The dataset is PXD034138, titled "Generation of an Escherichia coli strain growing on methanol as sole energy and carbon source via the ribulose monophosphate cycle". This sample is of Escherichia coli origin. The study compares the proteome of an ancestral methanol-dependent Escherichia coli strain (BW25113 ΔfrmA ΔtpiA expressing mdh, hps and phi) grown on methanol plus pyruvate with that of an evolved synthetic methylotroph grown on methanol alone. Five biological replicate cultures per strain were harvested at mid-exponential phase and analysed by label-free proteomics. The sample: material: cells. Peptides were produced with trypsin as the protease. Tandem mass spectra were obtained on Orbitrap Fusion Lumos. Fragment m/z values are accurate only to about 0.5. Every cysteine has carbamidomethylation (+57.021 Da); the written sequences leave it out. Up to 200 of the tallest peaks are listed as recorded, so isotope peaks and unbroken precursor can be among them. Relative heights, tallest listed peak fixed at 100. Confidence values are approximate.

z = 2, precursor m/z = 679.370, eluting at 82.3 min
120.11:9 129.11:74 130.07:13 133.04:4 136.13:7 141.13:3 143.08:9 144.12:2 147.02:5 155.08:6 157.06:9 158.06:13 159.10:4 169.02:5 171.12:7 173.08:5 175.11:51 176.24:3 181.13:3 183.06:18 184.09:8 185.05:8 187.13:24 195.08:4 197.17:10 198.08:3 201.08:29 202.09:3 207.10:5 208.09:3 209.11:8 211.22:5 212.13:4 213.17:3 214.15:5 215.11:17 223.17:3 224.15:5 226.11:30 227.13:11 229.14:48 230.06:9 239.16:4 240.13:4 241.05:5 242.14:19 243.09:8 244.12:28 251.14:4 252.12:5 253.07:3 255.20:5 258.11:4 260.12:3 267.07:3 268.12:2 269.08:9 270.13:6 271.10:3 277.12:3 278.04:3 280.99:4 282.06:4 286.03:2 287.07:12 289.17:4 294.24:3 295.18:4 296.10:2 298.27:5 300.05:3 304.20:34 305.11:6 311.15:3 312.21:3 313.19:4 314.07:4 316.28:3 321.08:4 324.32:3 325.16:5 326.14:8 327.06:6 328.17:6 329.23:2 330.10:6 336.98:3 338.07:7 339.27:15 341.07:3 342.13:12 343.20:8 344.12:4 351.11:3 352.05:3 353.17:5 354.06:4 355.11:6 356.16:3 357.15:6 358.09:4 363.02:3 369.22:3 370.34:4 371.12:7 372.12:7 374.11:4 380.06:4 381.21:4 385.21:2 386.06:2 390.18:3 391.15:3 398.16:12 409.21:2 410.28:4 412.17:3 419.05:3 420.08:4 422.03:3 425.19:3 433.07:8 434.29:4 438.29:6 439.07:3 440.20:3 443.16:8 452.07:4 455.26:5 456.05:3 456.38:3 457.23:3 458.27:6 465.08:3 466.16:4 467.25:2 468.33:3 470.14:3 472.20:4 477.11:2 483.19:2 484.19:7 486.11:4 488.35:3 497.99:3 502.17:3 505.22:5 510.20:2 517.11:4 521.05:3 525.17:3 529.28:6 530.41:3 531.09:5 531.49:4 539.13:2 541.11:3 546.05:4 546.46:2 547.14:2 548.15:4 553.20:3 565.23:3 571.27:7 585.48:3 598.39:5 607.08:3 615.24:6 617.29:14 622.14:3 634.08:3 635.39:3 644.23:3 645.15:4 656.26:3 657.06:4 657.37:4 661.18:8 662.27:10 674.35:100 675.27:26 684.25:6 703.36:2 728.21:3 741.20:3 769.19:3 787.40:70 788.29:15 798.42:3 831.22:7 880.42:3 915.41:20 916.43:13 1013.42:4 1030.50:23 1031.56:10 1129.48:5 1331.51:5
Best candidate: LDVDKLGALEER, 0.99
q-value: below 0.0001
Measured neutral mass: 1356.725 Da
Stretches of unproven order: L1-D2, A8-E10
Marked peaks:
mz,ion
175.11,y1
304.20,y2
617.29,y5
674.35,y6
787.40,y7
915.41,y8
1030.50,y9
229.14,b2
443.16,b4
571.27,b5
157.06,y1-18
158.06,y1-17
287.07,y2-17
529.28,y4-17
425.19,b4-18
201.08,a2
530.41,y4-17 isotope
675.27,y6 isotope
788.29,y7 isotope
916.43,y8 isotope
1031.56,y9 isotope